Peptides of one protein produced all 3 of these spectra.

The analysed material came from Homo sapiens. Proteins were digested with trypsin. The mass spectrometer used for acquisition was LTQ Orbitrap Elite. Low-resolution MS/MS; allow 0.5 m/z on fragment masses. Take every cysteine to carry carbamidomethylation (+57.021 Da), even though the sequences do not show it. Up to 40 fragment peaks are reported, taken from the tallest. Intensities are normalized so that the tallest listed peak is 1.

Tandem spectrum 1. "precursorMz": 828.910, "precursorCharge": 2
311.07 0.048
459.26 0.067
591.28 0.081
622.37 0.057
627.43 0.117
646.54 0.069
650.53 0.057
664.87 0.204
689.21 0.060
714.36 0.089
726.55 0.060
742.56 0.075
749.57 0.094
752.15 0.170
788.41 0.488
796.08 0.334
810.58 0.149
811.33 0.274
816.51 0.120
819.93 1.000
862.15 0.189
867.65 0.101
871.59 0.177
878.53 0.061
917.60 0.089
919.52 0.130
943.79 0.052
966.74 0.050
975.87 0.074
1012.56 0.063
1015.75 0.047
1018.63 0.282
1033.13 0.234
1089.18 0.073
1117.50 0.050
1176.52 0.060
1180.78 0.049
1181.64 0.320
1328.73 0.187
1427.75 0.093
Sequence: QTVFYM(+15.99)EDYLTVK(+4.03)
Confidence: almost certain, 99%
Marked peaks: y5 at 627.43, y6 at 742.56, y7 at 871.59, y8 at 1018.63, y9 at 1181.64, y9^2 at 591.28, y10 at 1328.73, y10^2 at 664.87, y11 at 1427.75, y11^2 at 714.36, b4-17 at 459.26, b5-17 at 622.37, b8-18 at 1012.56, b9-17 at 1176.52, parent-18^2 at 819.93

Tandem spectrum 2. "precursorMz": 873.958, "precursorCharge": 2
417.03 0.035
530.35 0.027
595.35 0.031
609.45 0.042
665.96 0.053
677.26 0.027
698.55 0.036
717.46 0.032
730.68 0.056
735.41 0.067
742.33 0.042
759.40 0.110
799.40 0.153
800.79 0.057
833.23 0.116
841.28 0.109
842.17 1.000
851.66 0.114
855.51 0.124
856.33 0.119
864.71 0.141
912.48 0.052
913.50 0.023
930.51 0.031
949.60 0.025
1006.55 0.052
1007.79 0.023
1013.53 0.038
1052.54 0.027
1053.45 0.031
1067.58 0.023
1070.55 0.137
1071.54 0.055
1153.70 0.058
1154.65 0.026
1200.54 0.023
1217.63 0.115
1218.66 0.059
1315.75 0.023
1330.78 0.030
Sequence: TGEEIFGTIGM(+15.99)R(+6.02)PNAK(+4.03)
Confidence: almost certain, 99%
Marked peaks: y5 at 595.35, y6 at 742.33, y7 at 799.40, y8 at 912.48, y9 at 1013.53, y10 at 1070.55, y11 at 1217.63, y11^2 at 609.45, y12 at 1330.78, y12^2 at 665.96, b4 at 417.03, b6 at 677.26, y10-18 at 1052.54, y10-17 at 1053.45, y11-17 at 1200.54, b9-18 at 930.51, parent-18^2 at 864.71, y8 13C at 913.50, y10 13C at 1071.54, y11 13C at 1218.66

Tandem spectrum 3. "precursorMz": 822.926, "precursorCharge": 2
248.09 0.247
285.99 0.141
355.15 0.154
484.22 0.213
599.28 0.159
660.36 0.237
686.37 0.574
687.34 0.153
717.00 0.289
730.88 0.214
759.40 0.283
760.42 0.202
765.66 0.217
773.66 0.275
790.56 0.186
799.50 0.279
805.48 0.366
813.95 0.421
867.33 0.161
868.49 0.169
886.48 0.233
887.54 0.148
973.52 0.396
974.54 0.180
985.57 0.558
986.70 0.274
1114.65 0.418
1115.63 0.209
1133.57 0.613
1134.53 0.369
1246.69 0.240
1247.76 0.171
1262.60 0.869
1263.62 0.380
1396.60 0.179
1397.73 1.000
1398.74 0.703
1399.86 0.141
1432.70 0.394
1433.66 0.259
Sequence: VIGIECSSISDYAVK(+4.03)
Confidence: almost certain, 99%
Marked peaks: y4 at 484.22, y5 at 599.28, y6 at 686.37, y7 at 799.50, y8 at 886.48, y9 at 973.52, y10 at 1133.57, y11 at 1262.60, y13 at 1432.70, y13^2 at 717.00, y14^2 at 773.66, b7 at 759.40, y8-18 at 868.49, parent-18^2 at 813.95, y6 13C at 687.34, y8 13C at 887.54, y9 13C at 974.54, y10 13C at 1134.53, y11 13C at 1263.62, y13 13C at 1433.66

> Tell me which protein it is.
Protein arginine N-methyltransferase 1 (PRMT1, Q99873).

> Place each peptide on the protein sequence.
VIGIECSSISDYAVK (114-128), QTVFYMEDYLTVK (314-326), TGEEIFGTIGMRPNAK (327-342).

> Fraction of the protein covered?
They cover 44 of 371 residues (12%).